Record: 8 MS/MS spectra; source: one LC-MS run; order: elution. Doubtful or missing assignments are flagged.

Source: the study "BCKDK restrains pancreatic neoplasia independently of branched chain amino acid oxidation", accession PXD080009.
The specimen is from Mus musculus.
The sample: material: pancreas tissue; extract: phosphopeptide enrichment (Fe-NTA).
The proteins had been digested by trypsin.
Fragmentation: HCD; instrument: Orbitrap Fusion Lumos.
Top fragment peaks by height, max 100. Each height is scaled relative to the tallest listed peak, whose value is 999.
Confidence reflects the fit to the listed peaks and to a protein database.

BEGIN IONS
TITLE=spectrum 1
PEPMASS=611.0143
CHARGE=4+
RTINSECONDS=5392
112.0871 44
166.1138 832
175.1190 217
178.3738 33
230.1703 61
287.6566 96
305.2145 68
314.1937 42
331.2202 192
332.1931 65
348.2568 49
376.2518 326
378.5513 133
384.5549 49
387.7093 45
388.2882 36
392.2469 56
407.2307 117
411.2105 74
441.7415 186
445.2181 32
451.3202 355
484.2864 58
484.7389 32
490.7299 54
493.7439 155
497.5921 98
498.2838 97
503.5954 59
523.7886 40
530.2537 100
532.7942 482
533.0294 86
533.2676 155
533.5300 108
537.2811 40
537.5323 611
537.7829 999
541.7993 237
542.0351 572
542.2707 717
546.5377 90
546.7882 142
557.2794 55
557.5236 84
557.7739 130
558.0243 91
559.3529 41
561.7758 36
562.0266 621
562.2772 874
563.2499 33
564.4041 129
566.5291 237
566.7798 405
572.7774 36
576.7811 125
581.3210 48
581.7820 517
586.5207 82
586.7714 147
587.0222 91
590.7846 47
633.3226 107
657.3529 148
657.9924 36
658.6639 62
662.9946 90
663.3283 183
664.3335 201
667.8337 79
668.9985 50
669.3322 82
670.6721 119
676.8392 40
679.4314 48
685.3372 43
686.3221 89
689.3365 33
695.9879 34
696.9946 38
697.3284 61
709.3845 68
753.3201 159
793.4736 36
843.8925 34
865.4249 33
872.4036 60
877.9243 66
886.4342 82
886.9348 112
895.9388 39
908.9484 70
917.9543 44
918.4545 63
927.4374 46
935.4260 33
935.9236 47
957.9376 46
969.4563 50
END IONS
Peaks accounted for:
175.1190: y1 +R
331.2202: y2 +R
166.1138: y2^2+
287.6566: y4^2+ +QD
445.2181: y6^2+ +WE
493.7439: y7^2+ +P
542.2707: y8^2+ +P
376.2518: b1 +(tmtpro)-A
314.1937: y2-NH3
557.2794: y4-NH3
685.3372: y5-H2O
686.3221: y5-NH3
872.4036: y6-NH3
969.4563: y7-NH3
484.7389: y7-H2O^2+
533.2676: y8-H2O^2+
576.7811: y9-H3PO4^2+
633.3226: y10-H3PO4^2+
657.3529: b4-H3PO4
407.2307: b5-H3PO4^2+
490.7299: b6-H3PO4^2+
348.2568: a1
586.5207: parent-H3PO4^4+
753.3201: int PPWEQD
112.0871: immonium R-NH3
305.2145: cleaved tag
586.7714: parent-H3PO4^4+ isotope
587.0222: parent-H3PO4^4+ 2nd isotope
Proposed peptide: (tmtpro)-APS(ph)DRS(ph)LS(ph)PPWEQDRR, 0.95
Formula: C88[13C]7H153N28[15N]2O39P3; Bond coverage: 7 of 15; Organism: Mus musculus

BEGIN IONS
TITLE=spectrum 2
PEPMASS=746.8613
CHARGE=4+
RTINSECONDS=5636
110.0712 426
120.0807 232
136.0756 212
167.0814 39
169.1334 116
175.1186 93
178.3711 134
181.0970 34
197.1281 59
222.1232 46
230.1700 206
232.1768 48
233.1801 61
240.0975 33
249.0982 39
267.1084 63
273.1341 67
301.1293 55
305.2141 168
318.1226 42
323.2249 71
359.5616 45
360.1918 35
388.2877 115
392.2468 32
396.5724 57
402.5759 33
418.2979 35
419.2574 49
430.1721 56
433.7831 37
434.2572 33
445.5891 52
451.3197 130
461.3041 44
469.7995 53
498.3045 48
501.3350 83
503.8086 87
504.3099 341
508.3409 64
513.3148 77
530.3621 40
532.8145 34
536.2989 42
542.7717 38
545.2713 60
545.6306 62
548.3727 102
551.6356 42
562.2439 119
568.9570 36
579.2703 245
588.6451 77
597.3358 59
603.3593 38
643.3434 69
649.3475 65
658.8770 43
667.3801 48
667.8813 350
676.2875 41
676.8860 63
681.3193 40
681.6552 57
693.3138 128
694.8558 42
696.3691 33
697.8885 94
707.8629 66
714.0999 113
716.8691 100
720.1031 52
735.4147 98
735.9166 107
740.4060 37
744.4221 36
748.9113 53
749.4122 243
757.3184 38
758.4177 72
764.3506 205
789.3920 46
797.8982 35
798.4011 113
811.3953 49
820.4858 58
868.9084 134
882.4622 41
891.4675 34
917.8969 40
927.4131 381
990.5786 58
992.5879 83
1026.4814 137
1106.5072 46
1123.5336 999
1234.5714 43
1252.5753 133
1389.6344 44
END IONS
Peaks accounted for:
175.1186: y1 +R
579.2703: y4 +PFC(cam)
693.3138: y5 +N
764.3506: y6 +A
927.4131: y7 +Y
1026.4814: y8 +V
1123.5336: y9 +P
1252.5753: y10 +E
1389.6344: y11 +H
419.2574: b1 +(tmtpro)-N
469.7995: b3^2+ +SK(tmtpro)
716.8691: b7^2+
798.4011: b8^2+ +Y
318.1226: y2-NH3
562.2439: y4-NH3
676.2875: y5-NH3
1106.5072: y9-NH3
1234.5714: y10-H2O
504.3099: b4-H3PO4^2+
603.3593: b6-H3PO4^2+
643.3434: b6-H2O^2+
667.8813: b7-H3PO4^2+
707.8629: b7-H2O^2+
749.4122: b8-H3PO4^2+
789.3920: b8-H2O^2+
882.4622: b10-H3PO4^2+
169.1334: int PV-CO
197.1281: int PV
249.0982: int HE-H2O
267.1084: int HE
273.1341: int YH-CO
301.1293: int YH
360.1918: int PVY
430.1721: int EYH
545.2713: int PVYAN
757.3184: int PTEYHE
110.0712: immonium H
120.0807: immonium F
136.0756: immonium Y
305.2141: cleaved tag
Proposed peptide: (tmtpro)-NSK(tmtpro)S(ph)PTEYHEPVYANPFC(cam)R, 0.90 / (tmtpro)-NSK(tmtpro)SPT(ph)EYHEPVYANPFC(cam)R, 0.05
Formula: C117[13C]14H197N30[15N]4O41PS; Bond coverage: 12 of 18; Organism: Mus musculus

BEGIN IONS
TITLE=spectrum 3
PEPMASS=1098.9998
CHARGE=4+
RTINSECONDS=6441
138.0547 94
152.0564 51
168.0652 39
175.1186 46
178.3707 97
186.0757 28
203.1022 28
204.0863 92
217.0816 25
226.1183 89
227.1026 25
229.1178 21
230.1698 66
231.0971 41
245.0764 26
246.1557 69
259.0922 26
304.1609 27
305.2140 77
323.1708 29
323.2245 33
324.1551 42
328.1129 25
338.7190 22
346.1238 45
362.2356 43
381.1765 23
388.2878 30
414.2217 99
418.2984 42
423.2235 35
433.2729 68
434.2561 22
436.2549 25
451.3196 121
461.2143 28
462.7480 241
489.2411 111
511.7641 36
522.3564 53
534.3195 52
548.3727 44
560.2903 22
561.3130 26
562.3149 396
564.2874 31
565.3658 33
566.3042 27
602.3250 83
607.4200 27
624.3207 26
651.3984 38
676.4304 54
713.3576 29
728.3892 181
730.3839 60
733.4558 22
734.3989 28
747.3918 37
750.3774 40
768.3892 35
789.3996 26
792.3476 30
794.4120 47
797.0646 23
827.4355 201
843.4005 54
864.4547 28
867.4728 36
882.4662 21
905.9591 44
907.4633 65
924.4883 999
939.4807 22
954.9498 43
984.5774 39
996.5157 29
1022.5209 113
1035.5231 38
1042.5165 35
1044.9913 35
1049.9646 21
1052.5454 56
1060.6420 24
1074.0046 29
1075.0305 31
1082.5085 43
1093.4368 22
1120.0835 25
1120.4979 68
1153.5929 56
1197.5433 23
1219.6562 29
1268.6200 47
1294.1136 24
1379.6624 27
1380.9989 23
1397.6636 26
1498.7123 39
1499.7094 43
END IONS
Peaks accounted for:
175.1186: y1 +R
304.1609: y2 +E
489.2411: y4 +GQ
602.3250: y5 +L
730.3839: y6 +Q
827.4355: y7 +P
414.2217: y7^2+
924.4883: y8 +P
462.7480: y8^2+
1052.5454: y9 +Q
1153.5929: y10 +T
1268.6200: y11 +D
1397.6636: y12 +E
1498.7123: y13 +T
362.2356: b1 +(tmtpro)-G
433.2729: b2 +A
562.3149: b3 +E
713.3576: y6-NH3
907.4633: y8-NH3
1035.5231: y9-NH3
1379.6624: y12-H2O
728.3892: b5-H3PO4
882.4662: b7-H3PO4
939.4807: b8-H3PO4
1120.4979: b9-H3PO4
843.4005: b14-H3PO4^2+
534.3195: a3
203.1022: int TE-CO
217.0816: int DT
226.1183: int PQ
227.1026: int EP
229.1178: int EV
231.0971: int TE
245.0764: int ED
323.1708: int PQP
324.1551: int PPE
328.1129: int TED-H2O
346.1238: int TED
381.1765: int GPPE
423.2235: int PPEV
436.2549: int PPQL
566.3042: int PQPSR
305.2140: cleaved tag
1499.7094: y13 isotope
Proposed peptide: (tmtpro)-GAEPS(ph)PGGT(ph)PQPSRPGS(ph)PTGPPEVITEDTQPPQLGQER, 0.80 / (tmtpro)-GAEPS(ph)PGGT(ph)PQPSRPGSPT(ph)GPPEVITEDTQPPQLGQER, 0.10 / (tmtpro)-GAEPS(ph)PGGTPQPS(ph)RPGS(ph)PTGPPEVITEDTQPPQLGQER, 0.05
Organism: Mus musculus

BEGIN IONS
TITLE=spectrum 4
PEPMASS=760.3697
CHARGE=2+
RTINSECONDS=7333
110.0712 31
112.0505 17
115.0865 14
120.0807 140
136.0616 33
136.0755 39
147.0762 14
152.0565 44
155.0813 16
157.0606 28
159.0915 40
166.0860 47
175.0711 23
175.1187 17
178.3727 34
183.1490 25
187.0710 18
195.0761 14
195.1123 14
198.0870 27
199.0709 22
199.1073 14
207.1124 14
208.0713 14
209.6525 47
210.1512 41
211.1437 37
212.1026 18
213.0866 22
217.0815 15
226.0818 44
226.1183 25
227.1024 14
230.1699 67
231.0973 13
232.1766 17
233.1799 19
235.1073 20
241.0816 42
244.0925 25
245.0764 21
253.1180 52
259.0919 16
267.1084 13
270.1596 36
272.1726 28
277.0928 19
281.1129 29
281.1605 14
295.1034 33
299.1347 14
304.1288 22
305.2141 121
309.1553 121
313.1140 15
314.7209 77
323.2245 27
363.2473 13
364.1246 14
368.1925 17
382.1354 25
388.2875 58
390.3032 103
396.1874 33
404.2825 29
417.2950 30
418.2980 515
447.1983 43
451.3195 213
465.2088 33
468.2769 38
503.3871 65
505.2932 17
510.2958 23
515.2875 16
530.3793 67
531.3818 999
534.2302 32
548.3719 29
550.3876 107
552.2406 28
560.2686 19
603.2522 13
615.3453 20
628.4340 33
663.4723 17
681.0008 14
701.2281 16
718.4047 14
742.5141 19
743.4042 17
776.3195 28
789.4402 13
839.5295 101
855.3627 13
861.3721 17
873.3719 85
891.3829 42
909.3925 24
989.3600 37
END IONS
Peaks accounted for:
166.0860: y1 +F
253.1180: y2 +S
989.3600: y9
418.2980: b1 +(tmtpro)-L
531.3818: b2 +L
628.4340: b3 +P
839.5295: b5 +PN
235.1073: y2-H2O
891.3829: y9-H3PO4
390.3032: a1
503.3871: a2
147.0762: int SS-CO
157.0606: int SS-H2O
175.0711: int SS
183.1490: int LP-CO
195.1123: int PP
211.1437: int LP
212.1026: int PN
299.1347: int PNS
309.1553: int PPN
396.1874: int PPNS
120.0807: immonium F
305.2141: cleaved tag
Proposed peptide: (tmtpro)-LLPPNSS(ph)SSSF, 0.35 / (tmtpro)-LLPPNS(ph)SSSSF, 0.25 / (tmtpro)-LLPPNSSS(ph)SSF, 0.20 / (tmtpro)-LLPPNSSSS(ph)SF, 0.15
Organism: Mus musculus

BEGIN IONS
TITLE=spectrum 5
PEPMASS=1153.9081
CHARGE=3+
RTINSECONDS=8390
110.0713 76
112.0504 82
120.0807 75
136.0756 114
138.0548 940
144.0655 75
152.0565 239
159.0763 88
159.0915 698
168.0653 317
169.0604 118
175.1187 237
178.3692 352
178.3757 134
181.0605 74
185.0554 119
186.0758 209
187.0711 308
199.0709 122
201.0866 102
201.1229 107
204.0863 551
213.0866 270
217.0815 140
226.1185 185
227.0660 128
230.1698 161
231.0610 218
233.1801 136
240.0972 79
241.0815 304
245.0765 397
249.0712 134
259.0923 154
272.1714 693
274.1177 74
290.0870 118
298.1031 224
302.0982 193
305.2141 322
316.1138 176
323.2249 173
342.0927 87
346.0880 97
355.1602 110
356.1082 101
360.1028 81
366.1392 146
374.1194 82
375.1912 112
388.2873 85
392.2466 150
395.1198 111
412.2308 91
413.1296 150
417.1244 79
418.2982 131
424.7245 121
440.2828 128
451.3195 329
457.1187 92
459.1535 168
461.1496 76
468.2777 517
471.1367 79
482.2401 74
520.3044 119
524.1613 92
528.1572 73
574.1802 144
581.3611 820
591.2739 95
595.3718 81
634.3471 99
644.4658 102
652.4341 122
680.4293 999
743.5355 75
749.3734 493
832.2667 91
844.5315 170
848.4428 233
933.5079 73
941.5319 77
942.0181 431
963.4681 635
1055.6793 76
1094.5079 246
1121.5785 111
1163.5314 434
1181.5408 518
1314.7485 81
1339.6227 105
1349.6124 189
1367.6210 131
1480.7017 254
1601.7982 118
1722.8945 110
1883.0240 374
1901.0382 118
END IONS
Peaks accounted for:
175.1187: y1 +R
272.1714: y2 +P
392.2466: b1 +(tmtpro)-S
520.3044: b2 +Q
634.3471: b3 +N
749.3734: b4 +D
848.4428: b5 +V
963.4681: b6 +D
1094.5079: b7 +M
1181.5408: b8 +S
1367.6210: b9 +W
1480.7017: b10 +I
412.2308: y4-H3PO4
844.5315: y5-H3PO4
941.5319: y14-H3PO4^2+
1163.5314: b8-H2O
1349.6124: b9-H2O
1339.6227: a9
355.1602: int PQE
159.0915: immonium W
305.2141: cleaved tag
Proposed peptide: (tmtpro)-SQNDVDMSWIPQETLNQINK(tmtpro)AS(ph)PR, 0.98
Formula: C133[13C]14H238N37[15N]4O50PS; Bond coverage: 12 of 23; Organism: Mus musculus

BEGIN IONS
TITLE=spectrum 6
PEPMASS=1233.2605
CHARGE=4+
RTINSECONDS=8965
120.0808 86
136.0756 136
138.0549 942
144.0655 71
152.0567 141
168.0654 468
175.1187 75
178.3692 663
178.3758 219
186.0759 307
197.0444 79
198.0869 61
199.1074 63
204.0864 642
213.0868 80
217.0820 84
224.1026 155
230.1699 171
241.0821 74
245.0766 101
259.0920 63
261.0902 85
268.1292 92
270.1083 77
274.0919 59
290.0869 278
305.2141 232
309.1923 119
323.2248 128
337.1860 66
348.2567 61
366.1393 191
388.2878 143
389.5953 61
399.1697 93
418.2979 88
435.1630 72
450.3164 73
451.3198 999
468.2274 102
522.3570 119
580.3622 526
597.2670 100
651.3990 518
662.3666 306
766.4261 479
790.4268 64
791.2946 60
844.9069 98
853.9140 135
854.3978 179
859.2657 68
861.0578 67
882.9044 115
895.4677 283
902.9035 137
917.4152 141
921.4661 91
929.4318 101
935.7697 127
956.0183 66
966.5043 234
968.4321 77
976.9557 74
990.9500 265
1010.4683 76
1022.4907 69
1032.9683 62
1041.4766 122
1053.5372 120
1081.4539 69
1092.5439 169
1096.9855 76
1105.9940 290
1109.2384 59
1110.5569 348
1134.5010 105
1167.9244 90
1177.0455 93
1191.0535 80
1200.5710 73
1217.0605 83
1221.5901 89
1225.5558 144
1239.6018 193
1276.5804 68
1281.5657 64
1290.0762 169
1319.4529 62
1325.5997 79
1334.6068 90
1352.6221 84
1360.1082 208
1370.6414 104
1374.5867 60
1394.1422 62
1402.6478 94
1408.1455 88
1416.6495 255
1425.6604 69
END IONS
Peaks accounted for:
451.3198: y1 +K(tmtpro)
580.3622: y2 +E
651.3990: y3 +A
766.4261: y4 +D
895.4677: y5 +E
966.5043: y6 +A
1053.5372: y7 +S
1110.5569: y8 +G
1239.6018: y9 +E
1370.6414: y10 +M
902.9035: y14^2+
418.2979: b1 +(tmtpro)-L
662.3666: b3 +ED
790.4268: b4 +Q
921.4661: b5 +M
854.3978: b11^2+
882.9044: b12^2+ +G
1092.5439: y8-H2O
1221.5901: y9-H2O
1352.6221: y10-H2O
853.9140: y14-H3PO4^2+
917.4152: b13-H3PO4^2+
990.9500: b14-H3PO4^2+
1041.4766: b15-H3PO4^2+
1081.4539: b15-H2O^2+
1105.9940: b16-H3PO4^2+
1134.5010: b17-H3PO4^2+
1191.0535: b18-H3PO4^2+
1374.5867: b21-H3PO4^2+
217.0820: int ED-CO
241.0821: int EE-H2O
245.0766: int ED
259.0920: int EE
261.0902: int ME
435.1630: int LPS(ph)G
120.0808: immonium F
305.2141: cleaved tag
Proposed peptide: (tmtpro)-LEDQMQEDREEGS(ph)FTEGLS(ph)EAS(ph)LPS(ph)GLMEGSAEDAEK(tmtpro), 0.95
Formula: C179[13C]14H311N45[15N]4O88P4S2; Bond coverage: 17 of 36; Organism: Mus musculus

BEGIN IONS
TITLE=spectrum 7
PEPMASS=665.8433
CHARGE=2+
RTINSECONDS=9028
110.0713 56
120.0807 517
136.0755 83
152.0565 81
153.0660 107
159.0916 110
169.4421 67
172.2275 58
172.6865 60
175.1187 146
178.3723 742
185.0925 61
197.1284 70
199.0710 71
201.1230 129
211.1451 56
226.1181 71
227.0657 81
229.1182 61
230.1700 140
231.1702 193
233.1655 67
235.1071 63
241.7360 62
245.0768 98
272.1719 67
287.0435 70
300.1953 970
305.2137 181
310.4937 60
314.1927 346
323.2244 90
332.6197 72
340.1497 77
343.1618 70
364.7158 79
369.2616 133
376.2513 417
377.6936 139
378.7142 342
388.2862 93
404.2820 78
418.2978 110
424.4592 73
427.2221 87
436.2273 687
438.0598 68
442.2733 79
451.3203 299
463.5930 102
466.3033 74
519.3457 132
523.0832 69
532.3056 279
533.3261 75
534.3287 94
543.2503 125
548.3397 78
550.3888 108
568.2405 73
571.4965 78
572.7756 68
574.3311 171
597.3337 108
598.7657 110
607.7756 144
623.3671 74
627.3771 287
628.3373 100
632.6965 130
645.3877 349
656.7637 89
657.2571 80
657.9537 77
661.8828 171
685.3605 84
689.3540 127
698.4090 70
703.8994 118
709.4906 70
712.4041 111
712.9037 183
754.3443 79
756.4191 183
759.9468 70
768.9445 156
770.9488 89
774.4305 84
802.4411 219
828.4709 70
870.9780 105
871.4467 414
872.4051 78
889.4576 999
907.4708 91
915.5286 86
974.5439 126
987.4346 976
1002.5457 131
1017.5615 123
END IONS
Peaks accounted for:
231.1702: y2 +VL
376.2513: b1 +(tmtpro)-A
543.2503: b2 +S(ph)
872.4051: b5 +SLE
987.4346: b6 +D
532.3056: b3-H3PO4
645.3877: b4-H3PO4
774.4305: b5-H3PO4
889.4576: b6-H3PO4
1002.5457: b7-H3PO4
305.2137: cleaved tag
Proposed peptide: (tmtpro)-AS(ph)SLEDLVL, 0.50 / (tmtpro)-ASS(ph)LEDLVL, 0.45

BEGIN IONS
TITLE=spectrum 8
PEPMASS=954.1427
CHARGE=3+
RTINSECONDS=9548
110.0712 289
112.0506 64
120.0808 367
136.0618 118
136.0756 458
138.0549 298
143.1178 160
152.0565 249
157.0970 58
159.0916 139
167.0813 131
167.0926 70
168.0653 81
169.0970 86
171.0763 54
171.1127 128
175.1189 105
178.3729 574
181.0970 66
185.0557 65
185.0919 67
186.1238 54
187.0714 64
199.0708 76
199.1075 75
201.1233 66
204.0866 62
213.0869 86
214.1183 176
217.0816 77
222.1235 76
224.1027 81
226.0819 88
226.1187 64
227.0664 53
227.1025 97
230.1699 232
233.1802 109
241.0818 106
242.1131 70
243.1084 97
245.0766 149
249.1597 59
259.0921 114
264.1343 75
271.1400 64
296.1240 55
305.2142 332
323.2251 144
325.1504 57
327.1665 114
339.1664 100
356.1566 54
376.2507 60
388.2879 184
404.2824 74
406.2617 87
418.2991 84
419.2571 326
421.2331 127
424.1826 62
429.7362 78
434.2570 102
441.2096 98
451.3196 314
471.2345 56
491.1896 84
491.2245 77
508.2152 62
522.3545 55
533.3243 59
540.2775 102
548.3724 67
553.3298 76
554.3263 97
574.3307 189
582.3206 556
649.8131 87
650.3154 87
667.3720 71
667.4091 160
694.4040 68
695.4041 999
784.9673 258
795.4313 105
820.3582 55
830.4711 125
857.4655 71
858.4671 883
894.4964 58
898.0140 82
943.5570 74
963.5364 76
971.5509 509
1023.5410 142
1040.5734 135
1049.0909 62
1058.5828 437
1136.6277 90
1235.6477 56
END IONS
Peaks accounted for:
419.2571: b1 +(tmtpro)-N
582.3206: b2 +Y
695.4041: b3 +L
858.4671: b4 +Y
971.5509: b5 +L
1058.5828: b6 +S
1040.5734: b6-H2O
554.3263: a2
667.4091: a3
830.4711: a4
943.5570: a5
224.1027: int PSG-H2O
242.1131: int PSG
271.1400: int NVG
327.1665: int PTQ
339.1664: int SPPG
356.1566: int PSGN
441.2096: int PTQN
540.2775: int PTQNV
136.0756: immonium Y
305.2142: cleaved tag
Proposed peptide: (tmtpro)-NYLYLSPSGNTSPPGS(ph)PTQNVGLL, 0.45 / (tmtpro)-NYLYLSPSGNTS(ph)PPGSPTQNVGLL, 0.15 / (tmtpro)-NYLYLSPSGNTSPPGSPT(ph)QNVGLL, 0.10